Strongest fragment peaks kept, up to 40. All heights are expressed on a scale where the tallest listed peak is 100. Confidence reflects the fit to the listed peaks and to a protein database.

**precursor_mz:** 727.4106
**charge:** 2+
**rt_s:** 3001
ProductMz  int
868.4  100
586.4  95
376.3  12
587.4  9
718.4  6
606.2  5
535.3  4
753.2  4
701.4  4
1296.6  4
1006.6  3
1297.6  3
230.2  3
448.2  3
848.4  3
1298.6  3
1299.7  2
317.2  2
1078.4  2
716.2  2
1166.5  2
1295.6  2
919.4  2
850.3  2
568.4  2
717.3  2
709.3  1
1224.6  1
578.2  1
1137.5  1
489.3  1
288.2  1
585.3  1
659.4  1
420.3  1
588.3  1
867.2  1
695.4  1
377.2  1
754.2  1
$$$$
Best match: [TMT6plex]-SMSAFDPLK[TMT6plex] (0.99)
Calculated monoisotopic mass: 1452.8052 Da | Mass error: +1.0 ppm | Matched intensity: 86% | Backbone bonds with an ion: 8 of 8 | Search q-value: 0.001 | Protein match: Protein TFG (TFG, Q92734) | Specificity: one end was not made by the enzyme | Order not shown by the fragments: none
Identified fragments: y1 = 376.3; y2 = 489.3; y3 = 586.4; y4 = 701.4; y5 = 848.4; y6 = 919.4; y7 = 1006.6; b1 = 317.2; b2 = 448.2; b3 = 535.3; b4 = 606.2; b5 = 753.2; b6 = 868.4; b8 = 1078.4; prec-H2O 2+ = 718.4; y1 isotope = 377.2; y3 isotope = 587.4; b5 isotope = 754.2

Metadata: Source species: Homo sapiens. Conditions of this sample: material: cells (streptavidin-enriched proximity-labeled proteins); genotype: doxycycline-inducible AT1R-APEX overexpression; extract: biotin-streptavidin enrichment; method: TMT multiplexed labeling, Orbitrap. Protein cleavage by trypsin. Fragmentation type: CID. Low-resolution MS/MS; allow 0.5 m/z on fragment masses.